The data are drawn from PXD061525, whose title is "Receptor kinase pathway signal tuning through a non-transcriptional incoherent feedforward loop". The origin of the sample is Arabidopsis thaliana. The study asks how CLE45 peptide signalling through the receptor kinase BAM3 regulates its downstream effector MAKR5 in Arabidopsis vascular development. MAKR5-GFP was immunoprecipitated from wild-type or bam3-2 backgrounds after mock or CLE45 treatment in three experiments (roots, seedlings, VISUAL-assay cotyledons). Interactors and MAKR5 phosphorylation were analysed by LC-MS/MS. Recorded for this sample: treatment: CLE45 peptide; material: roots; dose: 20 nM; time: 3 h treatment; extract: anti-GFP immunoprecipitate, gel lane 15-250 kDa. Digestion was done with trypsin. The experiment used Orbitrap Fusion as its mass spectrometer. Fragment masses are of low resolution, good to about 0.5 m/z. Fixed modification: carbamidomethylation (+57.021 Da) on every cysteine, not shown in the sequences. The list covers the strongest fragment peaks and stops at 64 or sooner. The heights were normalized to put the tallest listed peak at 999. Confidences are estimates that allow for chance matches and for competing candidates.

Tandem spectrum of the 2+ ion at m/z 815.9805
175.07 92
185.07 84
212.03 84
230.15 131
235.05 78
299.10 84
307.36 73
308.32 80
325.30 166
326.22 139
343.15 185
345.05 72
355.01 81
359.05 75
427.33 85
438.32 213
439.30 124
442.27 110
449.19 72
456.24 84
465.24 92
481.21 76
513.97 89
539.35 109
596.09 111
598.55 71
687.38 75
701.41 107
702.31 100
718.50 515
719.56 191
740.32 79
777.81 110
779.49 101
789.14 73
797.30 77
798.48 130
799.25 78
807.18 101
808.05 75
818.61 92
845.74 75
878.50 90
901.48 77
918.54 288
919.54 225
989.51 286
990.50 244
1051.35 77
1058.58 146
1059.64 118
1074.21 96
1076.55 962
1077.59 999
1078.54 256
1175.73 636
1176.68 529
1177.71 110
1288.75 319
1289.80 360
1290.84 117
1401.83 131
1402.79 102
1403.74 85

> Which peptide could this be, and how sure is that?
QTILVSATVPFSVIR 99%

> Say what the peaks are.
y1+	175.07
b2-H2O+	212.03
b2+	230.15
b3-H2O+	325.30
b3+	343.15
b4-H2O+	438.32
b4+	456.24
y6-NH3+ or y13++	701.41
y6+	718.50
y6+ isotope	719.56
b8-NH3+	797.30
p-H2O++	807.18
y8-NH3+	901.48
y8+	918.54
y9+	989.51
y10-H2O+	1058.58
y10-H2O+ isotope	1059.64
y10+	1076.55
y11+	1175.73
y11+ isotope	1176.68
y12+	1288.75
y13+	1401.83
y13+ isotope	1402.79